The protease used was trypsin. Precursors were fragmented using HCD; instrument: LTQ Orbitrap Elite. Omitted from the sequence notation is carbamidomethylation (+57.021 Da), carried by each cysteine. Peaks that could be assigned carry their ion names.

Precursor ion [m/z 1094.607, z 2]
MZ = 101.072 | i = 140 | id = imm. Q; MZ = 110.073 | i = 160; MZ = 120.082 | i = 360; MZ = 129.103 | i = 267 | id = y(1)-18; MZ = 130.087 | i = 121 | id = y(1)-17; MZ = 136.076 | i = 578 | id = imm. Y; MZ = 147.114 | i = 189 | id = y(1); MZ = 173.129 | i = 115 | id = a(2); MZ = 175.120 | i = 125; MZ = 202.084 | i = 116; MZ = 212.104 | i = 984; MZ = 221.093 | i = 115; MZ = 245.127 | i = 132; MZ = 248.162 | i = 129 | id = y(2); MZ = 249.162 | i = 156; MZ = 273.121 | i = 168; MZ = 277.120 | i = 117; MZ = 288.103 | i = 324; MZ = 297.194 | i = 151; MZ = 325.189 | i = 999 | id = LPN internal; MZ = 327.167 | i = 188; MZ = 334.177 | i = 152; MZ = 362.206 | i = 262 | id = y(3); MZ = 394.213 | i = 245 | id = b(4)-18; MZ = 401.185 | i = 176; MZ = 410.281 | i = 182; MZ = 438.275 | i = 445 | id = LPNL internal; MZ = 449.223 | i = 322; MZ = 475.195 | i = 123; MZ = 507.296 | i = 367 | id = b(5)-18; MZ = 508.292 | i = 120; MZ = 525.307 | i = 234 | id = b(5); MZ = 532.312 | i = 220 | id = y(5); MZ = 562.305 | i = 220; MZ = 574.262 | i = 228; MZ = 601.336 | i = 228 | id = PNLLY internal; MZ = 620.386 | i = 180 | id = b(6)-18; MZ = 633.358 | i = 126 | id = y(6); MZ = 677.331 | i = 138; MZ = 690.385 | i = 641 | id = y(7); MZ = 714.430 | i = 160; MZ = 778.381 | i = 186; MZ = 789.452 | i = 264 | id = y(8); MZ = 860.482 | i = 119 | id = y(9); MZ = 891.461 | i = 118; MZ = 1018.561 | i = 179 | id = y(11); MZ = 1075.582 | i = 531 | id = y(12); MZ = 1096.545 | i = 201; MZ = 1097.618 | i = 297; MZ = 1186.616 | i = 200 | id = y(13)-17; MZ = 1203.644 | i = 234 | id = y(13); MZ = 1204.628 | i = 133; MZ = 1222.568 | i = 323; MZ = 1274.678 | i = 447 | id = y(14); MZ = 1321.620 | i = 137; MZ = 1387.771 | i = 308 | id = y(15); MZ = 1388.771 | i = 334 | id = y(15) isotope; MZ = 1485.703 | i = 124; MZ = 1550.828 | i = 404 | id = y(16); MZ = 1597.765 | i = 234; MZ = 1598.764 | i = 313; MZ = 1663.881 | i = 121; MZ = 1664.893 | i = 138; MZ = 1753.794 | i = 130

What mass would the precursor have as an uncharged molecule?
Take the m/z, subtract 1.00728, multiply what remains by 2, and you get 2187.199 Da.

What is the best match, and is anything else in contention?
SLPNLLYLAQGGTAVGTGLNTK
Certainty: 0.99
Alternative assignments: none
Probably co-isolated: GSGAYGVFEVTDDITDICAAK (2+, m/z 1095.01): b(3) 202.084, b(4) 273.121, y(4) 449.223, y(5) 562.305, y(6) 677.331, y(7) 778.381, y(8) 891.461, y(11) 1222.568